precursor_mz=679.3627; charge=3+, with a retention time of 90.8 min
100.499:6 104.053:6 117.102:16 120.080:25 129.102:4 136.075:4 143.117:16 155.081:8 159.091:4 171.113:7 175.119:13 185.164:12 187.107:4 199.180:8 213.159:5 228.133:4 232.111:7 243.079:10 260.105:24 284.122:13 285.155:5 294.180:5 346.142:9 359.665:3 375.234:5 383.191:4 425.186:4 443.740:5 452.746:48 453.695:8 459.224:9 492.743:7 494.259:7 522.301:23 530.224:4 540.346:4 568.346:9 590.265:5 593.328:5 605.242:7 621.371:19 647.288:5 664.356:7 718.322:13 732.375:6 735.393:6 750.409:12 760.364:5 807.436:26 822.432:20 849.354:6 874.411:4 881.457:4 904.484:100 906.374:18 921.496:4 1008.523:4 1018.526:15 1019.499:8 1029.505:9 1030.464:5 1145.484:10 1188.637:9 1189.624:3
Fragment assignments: 294.180 y2+; 494.259 y4+; 593.328 y5+; 664.356 y6+; 735.393 y7+; 822.432 y8+; 921.496 y9+; 1008.523 y10+; 568.346 b6+; 881.457 b9+; 129.102 y1-H2O+; 904.484 y9-NH3+; 452.746 y9-NH3++; 199.180 a2+; 540.346 a6+; 285.155 int(QGV); 120.080 Imm-F
Possible peptides:
1. LIGQGVPSEFSVSAAVAEFK (confident)
Modified residues: none
Error: +1.8 ppm
Bond coverage: 10 of 19
Further peaks fit a co-eluting peptide: VC[Carbamidomethyl]PTM[Oxidation]LMGLNPGEVFTVR [z=3] - 175.119 y1+; 260.105 b2+; 375.234 y3+; 522.301 y4+; 605.242 b5+; 621.371 y5+; 718.322 b6+; 750.409 y6+; 807.436 y7+; 1018.526 y9+; 1188.637 y11+

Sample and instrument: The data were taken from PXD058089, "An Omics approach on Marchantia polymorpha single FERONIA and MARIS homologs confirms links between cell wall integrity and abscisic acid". The sample analysed here came from Marchantia polymorpha. Sample conditions: run type: fraction series; material: thallus with rhizoids; pooled conditions: Tak-1, Tak-2, Mpfer-1, Mpmri-1; extract: strong cation exchange fractionation; fraction: SCX fraction 8. Cleavage enzyme: trypsin. Data were collected with HCD fragmentation on Q Exactive Plus.